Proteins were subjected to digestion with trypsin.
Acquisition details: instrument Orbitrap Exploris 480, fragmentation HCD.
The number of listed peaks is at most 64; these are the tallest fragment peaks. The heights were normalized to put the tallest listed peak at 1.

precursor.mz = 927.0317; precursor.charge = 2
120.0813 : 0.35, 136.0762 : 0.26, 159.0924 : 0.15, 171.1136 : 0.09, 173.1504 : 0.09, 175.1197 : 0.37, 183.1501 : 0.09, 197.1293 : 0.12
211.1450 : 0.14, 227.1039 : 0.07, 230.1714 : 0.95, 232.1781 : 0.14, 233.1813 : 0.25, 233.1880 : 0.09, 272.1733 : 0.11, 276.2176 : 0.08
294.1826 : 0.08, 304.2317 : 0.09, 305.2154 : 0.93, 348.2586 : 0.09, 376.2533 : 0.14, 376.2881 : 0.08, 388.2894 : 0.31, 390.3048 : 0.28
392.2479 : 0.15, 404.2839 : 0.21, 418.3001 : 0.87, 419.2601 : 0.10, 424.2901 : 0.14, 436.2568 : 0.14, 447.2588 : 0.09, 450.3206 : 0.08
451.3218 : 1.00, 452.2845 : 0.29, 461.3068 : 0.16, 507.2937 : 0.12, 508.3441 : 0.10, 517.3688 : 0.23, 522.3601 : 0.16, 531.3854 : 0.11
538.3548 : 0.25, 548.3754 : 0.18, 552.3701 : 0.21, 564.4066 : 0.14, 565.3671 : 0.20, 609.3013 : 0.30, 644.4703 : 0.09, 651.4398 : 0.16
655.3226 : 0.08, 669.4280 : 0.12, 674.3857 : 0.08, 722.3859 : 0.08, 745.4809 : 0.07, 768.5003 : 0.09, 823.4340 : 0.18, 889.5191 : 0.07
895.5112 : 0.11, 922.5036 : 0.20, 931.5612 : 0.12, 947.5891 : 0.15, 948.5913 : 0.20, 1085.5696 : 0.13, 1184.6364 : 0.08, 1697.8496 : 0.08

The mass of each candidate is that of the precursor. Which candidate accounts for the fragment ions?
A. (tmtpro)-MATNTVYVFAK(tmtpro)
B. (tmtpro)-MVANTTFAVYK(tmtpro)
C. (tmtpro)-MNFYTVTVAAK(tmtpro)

A: (tmtpro)-MATNTVYVFAK(tmtpro).

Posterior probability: 99%
Peak annotations: 451.32 -> y1, 522.36 -> y2, 669.43 -> y3, 768.50 -> y4, 931.56 -> y5, 436.26 -> b1, 507.29 -> b2, 722.39 -> b4, 823.43 -> b5, 922.50 -> b6, 1085.57 -> b7, 1184.64 -> b8, 120.08 -> imm(F), 136.08 -> imm(Y), 305.22 -> whole tag